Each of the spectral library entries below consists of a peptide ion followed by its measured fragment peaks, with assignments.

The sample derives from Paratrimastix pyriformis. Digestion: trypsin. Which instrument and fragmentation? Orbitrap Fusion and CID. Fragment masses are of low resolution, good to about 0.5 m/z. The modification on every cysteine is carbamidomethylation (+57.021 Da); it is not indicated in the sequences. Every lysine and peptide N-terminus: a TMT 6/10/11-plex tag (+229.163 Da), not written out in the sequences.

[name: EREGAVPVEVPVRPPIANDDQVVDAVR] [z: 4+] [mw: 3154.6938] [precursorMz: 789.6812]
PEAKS
  326.39 (8)
  345.24 (23) = y3
  376.43 (4)
  386.72 (4)
  422.37 (24)
  425.21 (4)
  436.50 (15) = b6++
  447.27 (4)
  484.73 (10) = b7++
  514.38 (5)
  520.07 (5)
  520.76 (5)
  534.11 (13)
  534.78 (7)
  549.93 (11)
  559.05 (6)
  559.69 (7)
  584.63 (6)
  585.45 (7)
  599.05 (75) = b9++
  602.67 (5)
  634.13 (4)
  648.25 (26) = b10++ or y18-H2O+++
  648.90 (23)
  652.26 (7)
  658.38 (5) = y6
  673.38 (5)
  696.92 (5)
  698.49 (7)
  714.28 (11) = b18+++
  727.09 (5)
  733.47 (4)
  746.55 (4)
  751.99 (6)
  752.62 (42) = b19+++
  753.59 (5)
  754.67 (10)
  755.29 (5)
  756.33 (12)
  757.10 (9)
  757.82 (100)
  759.06 (13)
  762.53 (12) = y21+++
  768.28 (11)
  769.47 (25) = y7-NH3
  772.21 (9) = b5
  773.44 (4)
  774.95 (6)
  778.28 (5)
  779.28 (4)
  781.09 (15)
  796.60 (9)
  811.02 (7)
  816.58 (8)
  822.19 (5)
  824.63 (8) = b13++
  833.33 (10) = y15++
  834.05 (13)
  843.48 (9) = a6
  851.28 (5)
  854.67 (11)
  857.54 (7)
  860.73 (4)
  866.69 (15) = b22+++
  871.45 (29) = b6
  872.26 (6) = b6 M+1
  872.87 (6)
  901.46 (19) = y8
  902.49 (7) = y8 M+1
  922.55 (6)
  931.19 (86) = y17++
  932.12 (32)
  933.37 (7)
  938.06 (50) = b24+++
  938.95 (8)
  940.06 (4)
  960.40 (4)
  961.29 (4)
  981.02 (38) = y18++
  993.48 (4)
  1000.30 (14)
  1001.15 (22)
  1013.79 (5) = b17++
  1016.40 (5) = y9
  1036.65 (11)
  1045.46 (41) = y19++
  1075.43 (8)
  1094.75 (13) = y20++
  1143.03 (15) = y21++
  1143.65 (26)
  1144.26 (11)
  1174.61 (4)
  1196.62 (8) = b9
  1197.63 (7) = b9 M+1
  1203.60 (4)
  1228.30 (5) = y23++
  1250.57 (6)
  1295.87 (6) = b10
  1508.80 (6) = y14
  1509.91 (4) = y14 M+1
How sure: 0.99

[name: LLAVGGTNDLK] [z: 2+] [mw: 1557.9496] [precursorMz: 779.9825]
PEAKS
  230.24 (13)
  315.24 (11) = a1
  342.60 (5)
  343.29 (28) = b1
  345.19 (2)
  346.19 (1)
  358.14 (2)
  376.32 (18) = y1
  427.09 (2)
  428.29 (5) = a2
  445.23 (11)
  446.12 (6)
  447.11 (3)
  447.82 (2)
  455.33 (3)
  456.27 (41) = b2
  457.24 (2) = b2 M+1
  488.45 (3)
  489.30 (86) = y2
  490.39 (4) = y2 M+1
  499.26 (6) = a3
  507.90 (4)
  526.37 (2)
  527.31 (70) = b3
  528.21 (6) = b3 M+1
  548.20 (3)
  556.81 (2)
  557.70 (5)
  558.55 (2)
  586.40 (2)
  598.43 (6) = a4
  604.36 (7) = y3
  625.62 (3)
  626.36 (61) = b4
  627.36 (5) = b4 M+1
  656.78 (3)
  665.28 (2)
  683.43 (18) = b5
  684.35 (2) = b5 M+1
  701.32 (4) = y4-NH3
  702.86 (2)
  713.14 (10)
  718.39 (9) = y4
  729.59 (4)
  730.26 (2)
  740.43 (8) = b6
  748.95 (4)
  753.81 (3)
  756.87 (2)
  757.66 (5)
  758.37 (3)
  762.11 (6)
  763.29 (2)
  770.07 (2)
  771.05 (58) = p-H2O++
  772.45 (3)
  819.36 (8) = y5
  841.58 (8) = b7
  859.02 (3)
  876.49 (24) = y6
  877.77 (2)
  912.47 (2)
  915.29 (4)
  916.54 (2)
  932.53 (3)
  933.60 (100) = y7
  935.73 (2)
  947.56 (2)
  955.53 (5) = b8
  973.64 (2)
  1014.57 (2) = y8-H2O
  1015.77 (4)
  1032.62 (44) = y8
  1033.98 (2)
  1053.01 (2)
  1070.73 (82) = b9
  1072.42 (4)
  1085.48 (2) = y9-H2O
  1094.81 (2)
  1095.81 (5)
  1096.72 (4)
  1103.77 (50) = y9
  1105.43 (2)
  1112.79 (4)
  1113.79 (14)
  1114.84 (9)
  1155.76 (1)
  1183.68 (12) = b10
  1184.42 (2)
  1201.87 (3)
  1216.76 (36) = y10
  1217.90 (4) = y10 M+1
  1329.89 (10)
  1385.81 (2)
  1386.93 (4)
  1400.87 (7)
  1401.85 (9)
  1402.84 (7)
  1403.94 (18)
  1405.05 (19)
How sure: 0.99

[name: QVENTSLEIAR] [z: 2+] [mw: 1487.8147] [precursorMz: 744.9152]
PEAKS
  230.34 (8)
  293.77 (7)
  330.25 (13) = a1
  358.22 (31) = b1
  359.47 (9) = y3
  426.67 (7)
  435.73 (8)
  446.36 (10)
  456.45 (7)
  457.31 (12) = b2
  463.31 (11)
  488.09 (8) = y4
  506.63 (11)
  508.58 (9)
  522.84 (7)
  535.40 (8)
  544.41 (9)
  556.31 (9)
  565.84 (15)
  569.43 (11) = b3-NH3
  584.38 (6) = y5-NH3
  586.28 (28) = b3
  590.43 (8)
  601.69 (8)
  625.93 (13)
  631.16 (17)
  633.83 (6)
  651.62 (12)
  652.54 (6)
  656.82 (7)
  670.86 (15)
  673.08 (8)
  677.29 (9)
  678.84 (12)
  686.83 (7)
  688.16 (16)
  689.31 (7)
  690.31 (7)
  691.24 (10)
  696.04 (15)
  696.92 (9)
  698.02 (11)
  700.27 (13) = b4
  701.22 (28)
  702.28 (12)
  703.40 (17)
  707.02 (9)
  708.66 (9)
  709.33 (6)
  712.07 (7)
  712.95 (41)
  713.95 (22)
  718.33 (20)
  720.35 (7)
  721.64 (7)
  722.57 (12)
  723.28 (16)
  724.13 (28)
  725.71 (21)
  727.00 (34)
  728.84 (22)
  729.99 (6)
  732.28 (19)
  733.17 (11)
  736.07 (100) = p-H2O++
  736.75 (16)
  738.39 (12)
  769.55 (10)
  776.22 (12)
  801.34 (8) = b5
  802.16 (13)
  803.10 (7)
  807.22 (7)
  831.18 (8)
  844.64 (6)
  851.03 (9)
  870.32 (11)
  888.47 (15) = b6
  903.35 (19) = y8
  945.76 (9)
  966.76 (6)
  973.53 (14)
  983.14 (11)
  994.29 (6)
  1001.54 (11) = b7
  1016.94 (11)
  1026.43 (12)
  1032.70 (21) = y9
  1038.03 (7)
  1130.60 (39) = b8
  1131.61 (48) = y10
  1139.63 (12)
  1243.75 (16) = b9
  1259.86 (13)
  1314.73 (14) = b10
  1330.74 (32)
  1331.90 (20)
  1332.75 (8)
  1333.88 (9)
  1334.78 (15)
How sure: 0.99

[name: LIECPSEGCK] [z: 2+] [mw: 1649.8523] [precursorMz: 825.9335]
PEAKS
  230.25 (2)
  315.35 (13) = a1
  342.34 (3)
  343.17 (39) = b1
  343.94 (2)
  375.68 (2)
  376.38 (9) = y1
  428.31 (7) = a2
  455.22 (1)
  456.28 (33) = b2
  457.34 (2) = b2 M+1
  502.26 (1)
  533.62 (1)
  536.23 (8) = y2
  557.33 (9) = a3
  558.30 (1)
  584.17 (2)
  585.34 (66) = b3
  586.34 (6) = b3 M+1
  592.25 (2)
  593.21 (50) = y3
  594.16 (3) = y3 M+1
  602.32 (3)
  654.31 (9)
  655.45 (1)
  704.20 (2)
  717.36 (20) = a4
  718.46 (1)
  722.25 (7) = y4
  744.21 (4)
  745.31 (53) = b4
  746.32 (5) = b4 M+1
  747.29 (6)
  748.27 (8)
  749.00 (1)
  749.62 (2)
  752.49 (1)
  760.66 (1)
  771.24 (2)
  772.20 (2)
  777.98 (1)
  780.39 (15)
  784.90 (1)
  791.10 (2)
  792.96 (2)
  793.85 (16)
  795.00 (2)
  801.67 (2)
  802.76 (2)
  804.49 (2)
  807.82 (3)
  809.34 (11) = y5
  810.18 (1) = y5 M+1
  810.99 (4)
  817.09 (38) = p-H2O++
  842.37 (2)
  860.36 (2)
  888.35 (3) = y6-H2O
  905.58 (4)
  906.53 (100) = y6
  910.16 (1)
  911.05 (1)
  929.48 (5) = b6
  1030.58 (5) = a7
  1040.47 (3) = b7-H2O
  1041.24 (1)
  1048.37 (3) = y7-H2O
  1049.37 (8) = y7-NH3
  1051.08 (1)
  1058.64 (34) = b7
  1065.88 (3)
  1066.59 (73) = y7
  1115.60 (6) = b8
  1177.66 (10) = y8-H2O
  1178.63 (2)
  1195.69 (61) = y8
  1197.49 (1)
  1247.72 (1)
  1275.65 (9) = b9
  1290.66 (2) = y9-H2O
  1293.66 (8)
  1294.56 (2)
  1308.68 (51) = y9
  1309.69 (5) = y9 M+1
  1310.61 (2)
  1311.55 (1)
  1421.73 (13)
  1422.64 (3)
  1475.82 (2)
  1476.74 (3)
  1477.67 (2)
  1478.73 (4)
  1492.10 (1)
  1492.82 (12)
  1493.79 (18)
  1494.78 (39)
  1495.75 (33)
  1496.79 (19)
  1497.82 (2)
  1498.55 (1)
How sure: 0.99

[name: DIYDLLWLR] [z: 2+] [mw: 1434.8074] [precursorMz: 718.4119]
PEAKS
  230.25 (2)
  248.20 (1)
  271.15 (2)
  272.17 (2)
  273.26 (2)
  299.99 (1)
  310.15 (3)
  344.20 (2)
  345.20 (14) = b1
  376.29 (1)
  386.29 (2)
  399.43 (1)
  430.19 (3) = a2
  433.36 (1)
  440.28 (2)
  453.04 (2)
  457.23 (5) = y3-NH3
  458.22 (6) = b2
  472.92 (1)
  474.22 (2) = y3
  555.22 (4)
  572.40 (3)
  574.57 (1)
  577.08 (2)
  580.16 (1)
  583.85 (3)
  587.34 (2)
  596.34 (1)
  602.89 (3)
  618.19 (2)
  619.29 (100)
  620.30 (4)
  621.18 (5) = b3
  622.60 (1)
  623.70 (1)
  626.62 (2)
  635.59 (2)
  637.68 (1)
  638.29 (2)
  639.24 (2)
  651.22 (2)
  652.41 (1)
  659.19 (2)
  661.61 (2)
  673.19 (2)
  674.17 (2)
  675.02 (1)
  683.08 (1)
  687.71 (1)
  695.35 (2)
  697.39 (4)
  700.53 (93) = y5
  705.40 (1)
  706.48 (3)
  709.39 (10) = p-H2O++
  735.21 (1)
  736.30 (62) = b4
  737.35 (2) = b4 M+1
  740.29 (1)
  768.47 (1)
  772.06 (2)
  791.45 (5)
  804.30 (1)
  812.74 (2)
  815.81 (4)
  823.46 (2)
  826.56 (1)
  832.54 (1)
  845.13 (1)
  848.08 (1)
  849.39 (13) = b5
  932.49 (1)
  934.40 (1)
  935.46 (1)
  962.50 (23) = b6
  963.51 (3) = b6 M+1
  978.58 (10) = y7
  979.79 (1)
  1033.59 (2)
  1091.83 (15) = y8
  1109.77 (5)
  1148.62 (8) = b7
  1149.46 (1) = b7 M+1
  1206.78 (4)
  1207.72 (1)
  1261.80 (4) = b8
  1277.74 (3)
  1278.90 (5)
  1279.84 (3)
  1280.81 (12)
  1281.72 (3)
How sure: 0.99

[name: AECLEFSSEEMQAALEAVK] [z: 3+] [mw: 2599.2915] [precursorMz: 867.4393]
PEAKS
  314.24 (3)
  375.17 (2)
  376.29 (52) = y1
  377.24 (9) = y1 M+1
  385.17 (2)
  430.29 (1)
  457.51 (1)
  474.37 (2)
  475.31 (31) = y2
  476.44 (8) = y2 M+1
  490.45 (1)
  520.51 (2)
  528.29 (1)
  534.27 (1)
  546.40 (22) = y3
  547.38 (8) = y3 M+1
  559.40 (1)
  590.23 (1)
  632.95 (4) = b9-H2O++
  657.34 (3) = y4-H2O
  666.65 (2)
  667.45 (1)
  675.66 (31) = y4
  688.19 (1)
  692.22 (2)
  697.60 (2)
  703.24 (2) = b4
  704.17 (2)
  706.49 (7) = b10++
  740.44 (1)
  746.08 (2)
  756.23 (1)
  770.37 (2)
  771.90 (5) = b11++
  773.13 (2)
  788.48 (12) = y5
  789.44 (4) = y5 M+1
  823.19 (1)
  824.66 (1)
  831.10 (1)
  832.81 (14)
  834.77 (2)
  836.01 (3) = b12++
  836.96 (1)
  839.03 (2)
  840.27 (1)
  841.50 (2)
  844.95 (1)
  850.63 (2)
  853.92 (2)
  855.97 (4)
  859.49 (10) = y6
  860.48 (2) = y6 M+1
  871.83 (11) = b13++
  874.88 (1)
  897.99 (3) = b14-H2O++
  902.22 (1)
  906.79 (24) = b14++
  907.56 (51)
  910.03 (2)
  921.59 (1)
  930.62 (5) = y7
  931.48 (2) = y7 M+1
  939.70 (2)
  955.00 (2)
  963.81 (56) = b15++
  965.20 (5)
  979.51 (9) = b6
  980.45 (4) = b6 M+1
  981.40 (2)
  982.49 (1)
  991.53 (1)
  1007.43 (1)
  1019.55 (2)
  1028.41 (50) = b16++
  1029.82 (2)
  1030.96 (2)
  1049.71 (3)
  1055.16 (2)
  1058.54 (2) = y8
  1059.60 (1) = y8 M+1
  1063.97 (99) = b17++
  1065.74 (3)
  1066.41 (5) = b7
  1067.39 (3) = b7 M+1
  1104.88 (2)
  1113.65 (100)
  1153.62 (1)
  1154.80 (1)
  1224.53 (1)
  1282.66 (4) = b9
  1283.56 (2) = b9 M+1
  1411.64 (3) = b10
  1412.61 (3) = b10 M+1
  1542.74 (3) = b11
  1543.65 (3) = b11 M+1
  1670.72 (2) = b12
  1671.96 (2)
  1742.72 (2)
  1813.94 (2)
How sure: 0.99